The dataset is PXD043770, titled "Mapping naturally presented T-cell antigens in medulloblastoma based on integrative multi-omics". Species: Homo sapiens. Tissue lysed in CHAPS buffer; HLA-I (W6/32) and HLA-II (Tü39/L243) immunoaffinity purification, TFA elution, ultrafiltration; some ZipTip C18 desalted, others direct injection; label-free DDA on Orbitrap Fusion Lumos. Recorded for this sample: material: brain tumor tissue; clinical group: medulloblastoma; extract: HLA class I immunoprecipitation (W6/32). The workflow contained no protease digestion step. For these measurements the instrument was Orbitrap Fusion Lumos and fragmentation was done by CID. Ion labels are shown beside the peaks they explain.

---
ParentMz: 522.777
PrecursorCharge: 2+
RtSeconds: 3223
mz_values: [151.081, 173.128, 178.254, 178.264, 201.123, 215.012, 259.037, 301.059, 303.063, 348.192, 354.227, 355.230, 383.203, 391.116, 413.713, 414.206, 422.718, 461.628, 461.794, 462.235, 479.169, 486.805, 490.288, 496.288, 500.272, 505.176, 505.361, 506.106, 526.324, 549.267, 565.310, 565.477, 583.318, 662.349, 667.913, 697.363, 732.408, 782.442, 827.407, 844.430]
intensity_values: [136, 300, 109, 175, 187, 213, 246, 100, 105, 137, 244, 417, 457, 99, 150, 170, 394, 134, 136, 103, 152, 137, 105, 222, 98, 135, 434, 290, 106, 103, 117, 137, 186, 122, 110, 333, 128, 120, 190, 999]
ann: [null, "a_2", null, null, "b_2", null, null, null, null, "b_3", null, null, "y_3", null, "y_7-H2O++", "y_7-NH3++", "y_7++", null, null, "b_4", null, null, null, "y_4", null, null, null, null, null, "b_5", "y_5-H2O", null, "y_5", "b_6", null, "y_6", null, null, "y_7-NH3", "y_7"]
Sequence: SLFNSIHQV
P(correct): 0.99
Modified residues: none; Chemical formula: C47H73N13O14; Calculated monoisotopic mass: 1043.5400 Da; Explained intensity: 51%; Bond coverage: 5 of 8; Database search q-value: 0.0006; From protein: Rap guanine nucleotide exchange factor 3 (RAPGEF3, O95398); Location: 676-684; Order not shown by the fragments: S1-L2, H7-V9